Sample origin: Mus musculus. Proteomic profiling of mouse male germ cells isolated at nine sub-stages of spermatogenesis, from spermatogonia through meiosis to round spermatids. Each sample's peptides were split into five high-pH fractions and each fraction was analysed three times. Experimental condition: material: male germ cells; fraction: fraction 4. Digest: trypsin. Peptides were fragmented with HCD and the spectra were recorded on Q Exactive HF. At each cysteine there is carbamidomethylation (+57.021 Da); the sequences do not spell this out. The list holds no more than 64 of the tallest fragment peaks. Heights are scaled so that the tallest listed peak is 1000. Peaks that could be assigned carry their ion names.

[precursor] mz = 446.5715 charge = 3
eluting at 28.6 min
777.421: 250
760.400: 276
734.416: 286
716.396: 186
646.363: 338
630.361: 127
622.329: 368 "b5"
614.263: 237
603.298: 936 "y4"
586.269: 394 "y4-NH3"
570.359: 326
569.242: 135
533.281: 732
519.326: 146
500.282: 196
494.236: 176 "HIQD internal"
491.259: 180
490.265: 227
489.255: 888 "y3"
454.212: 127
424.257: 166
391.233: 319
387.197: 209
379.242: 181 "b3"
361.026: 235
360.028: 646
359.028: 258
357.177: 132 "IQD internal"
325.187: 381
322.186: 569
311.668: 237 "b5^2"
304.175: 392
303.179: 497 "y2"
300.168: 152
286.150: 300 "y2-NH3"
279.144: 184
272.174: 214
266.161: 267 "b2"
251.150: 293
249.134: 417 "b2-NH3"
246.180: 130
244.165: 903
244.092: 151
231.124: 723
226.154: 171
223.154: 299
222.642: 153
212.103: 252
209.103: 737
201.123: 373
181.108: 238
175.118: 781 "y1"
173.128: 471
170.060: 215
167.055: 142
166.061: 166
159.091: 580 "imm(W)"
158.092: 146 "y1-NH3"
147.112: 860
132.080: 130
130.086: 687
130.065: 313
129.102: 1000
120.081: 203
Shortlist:
#1 KHIQDLNWQR (near certain)
PTMs: none; Theoretical neutral mass: 1336.7000 Da; Mass error: -5.5 ppm; Bond coverage: 7 of 9; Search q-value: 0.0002; From protein: Pre-mRNA-splicing factor SPF27 (Bcas2, Q9D287); Residues: 158-167; Protein's organism: Mus musculus